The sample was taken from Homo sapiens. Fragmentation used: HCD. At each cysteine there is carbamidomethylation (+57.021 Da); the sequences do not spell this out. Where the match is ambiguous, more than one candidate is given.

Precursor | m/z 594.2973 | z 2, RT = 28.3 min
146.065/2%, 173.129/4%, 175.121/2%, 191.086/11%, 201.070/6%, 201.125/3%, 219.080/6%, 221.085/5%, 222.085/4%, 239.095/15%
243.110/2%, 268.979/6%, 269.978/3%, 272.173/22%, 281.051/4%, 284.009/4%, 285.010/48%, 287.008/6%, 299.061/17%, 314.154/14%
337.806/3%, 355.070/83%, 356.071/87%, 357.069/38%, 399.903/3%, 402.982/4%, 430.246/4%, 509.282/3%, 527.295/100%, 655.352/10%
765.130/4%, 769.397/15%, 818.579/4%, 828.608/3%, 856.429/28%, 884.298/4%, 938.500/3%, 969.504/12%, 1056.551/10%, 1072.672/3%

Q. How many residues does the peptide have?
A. 11 residues.

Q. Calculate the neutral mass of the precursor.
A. By the relation M = (m/z − 1.00728) × 2, M is 1186.580 Da.

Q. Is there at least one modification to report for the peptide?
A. No, none to report.

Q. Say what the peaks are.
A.
ion	m/z
y5	527.295
y8	856.429
y2	272.173
y7	769.397
b3-H2O	314.154
y9	969.504
a2	191.086
y10	1056.551
y6	655.352
b2-H2O	201.070
b2	219.080
y4	430.246
SL-CO internal	173.129
y5-H2O	509.282
SL internal	201.125
y1	175.121
NQ internal	243.110

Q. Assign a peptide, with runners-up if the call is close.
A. MSLSNQPGTPR
Reliability: 0.99